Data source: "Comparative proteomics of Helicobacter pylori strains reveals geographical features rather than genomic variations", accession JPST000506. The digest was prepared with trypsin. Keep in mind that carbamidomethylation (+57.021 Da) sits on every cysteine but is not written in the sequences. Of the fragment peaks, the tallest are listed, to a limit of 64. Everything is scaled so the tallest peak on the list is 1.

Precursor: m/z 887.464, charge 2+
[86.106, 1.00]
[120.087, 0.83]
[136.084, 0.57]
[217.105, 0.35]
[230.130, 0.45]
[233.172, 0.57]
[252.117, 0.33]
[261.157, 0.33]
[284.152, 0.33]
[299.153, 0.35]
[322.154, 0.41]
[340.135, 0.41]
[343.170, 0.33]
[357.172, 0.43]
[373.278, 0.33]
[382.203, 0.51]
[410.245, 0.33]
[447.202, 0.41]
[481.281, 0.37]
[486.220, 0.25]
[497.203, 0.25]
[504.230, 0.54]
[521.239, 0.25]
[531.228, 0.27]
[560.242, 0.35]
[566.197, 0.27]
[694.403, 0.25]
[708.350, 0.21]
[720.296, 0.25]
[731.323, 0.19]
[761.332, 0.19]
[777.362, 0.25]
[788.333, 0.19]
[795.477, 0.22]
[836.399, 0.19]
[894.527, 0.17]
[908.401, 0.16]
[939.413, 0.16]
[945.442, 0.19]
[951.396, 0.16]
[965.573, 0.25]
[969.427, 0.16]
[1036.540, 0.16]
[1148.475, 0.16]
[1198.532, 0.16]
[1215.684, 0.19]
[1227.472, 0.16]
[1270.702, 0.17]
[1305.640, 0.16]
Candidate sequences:
- FLENFSAASITGYLLK - 90%
Calculated monoisotopic mass: 1772.9349 Da
Share of listed intensity explained: 19%
Backbone bonds with an ion: 6 of 15
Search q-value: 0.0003
Protein: Putative transport protein HP_0567 (HP_0567, O25291)
Position in protein: 118-133
Organism: Helicobacter pylori
Neutral mass: 1772.913 Da
Order taken from the database: F1-L2, E3-N4, F5-A7, S9-I10, T11-Y13, L14-K16
Assignments: 233.17 a2 | 504.23 b4 | 261.16 b2 | 373.28 y3 | 486.22 b4-H2O | 694.40 y6 | 965.57 y9 | 894.53 y8 | 1270.70 y12